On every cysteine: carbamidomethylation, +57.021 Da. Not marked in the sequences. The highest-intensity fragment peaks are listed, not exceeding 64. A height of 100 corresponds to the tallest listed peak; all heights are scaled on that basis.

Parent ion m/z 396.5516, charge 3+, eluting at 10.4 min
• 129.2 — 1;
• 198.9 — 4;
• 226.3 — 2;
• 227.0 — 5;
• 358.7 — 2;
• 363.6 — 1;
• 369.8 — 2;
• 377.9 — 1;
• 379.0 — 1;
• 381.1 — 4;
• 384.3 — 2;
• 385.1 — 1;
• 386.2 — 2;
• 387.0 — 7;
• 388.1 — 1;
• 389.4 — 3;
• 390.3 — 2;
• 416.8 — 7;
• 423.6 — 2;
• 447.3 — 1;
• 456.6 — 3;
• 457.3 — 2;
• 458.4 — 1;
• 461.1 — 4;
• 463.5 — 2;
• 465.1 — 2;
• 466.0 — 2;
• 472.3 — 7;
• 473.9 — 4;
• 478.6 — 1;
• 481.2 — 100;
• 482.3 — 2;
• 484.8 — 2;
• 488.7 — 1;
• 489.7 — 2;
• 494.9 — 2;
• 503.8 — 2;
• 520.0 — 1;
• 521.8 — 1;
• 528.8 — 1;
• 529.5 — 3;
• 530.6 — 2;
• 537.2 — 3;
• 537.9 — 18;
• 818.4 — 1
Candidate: LLESAQENRK
Match probability: 0.90
Molecular formula: C49H86N16O18; Theoretical neutral mass: 1186.6306 Da; Matched intensity: 61%; Bonds covered: 3 of 9; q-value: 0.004; Protein: Septation ring formation regulator EzrA (ezrA, A0A2T5IR57); Location: 132-141; Protein's organism: Trichococcus patagoniensis; Measured neutral mass: 1186.633 Da
Fragment annotation: 416.8 y7++, 472.3 y8-H2O++, 481.2 y8++, 537.9 y9++

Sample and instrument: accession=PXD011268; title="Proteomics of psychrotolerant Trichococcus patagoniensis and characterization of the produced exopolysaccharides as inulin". The sample was taken from Trichococcus patagoniensis. Conditions of this sample: strain: DSM 18806T; material: cells; treatment: growth at 30 °C; extract: French press lysate, in-gel tryptic digest; fraction: gel slice a. Protease used: trypsin. The measurements used LTQ Orbitrap as the mass spectrometer and CID for fragmentation. Fragment m/z values are accurate only to about 0.5.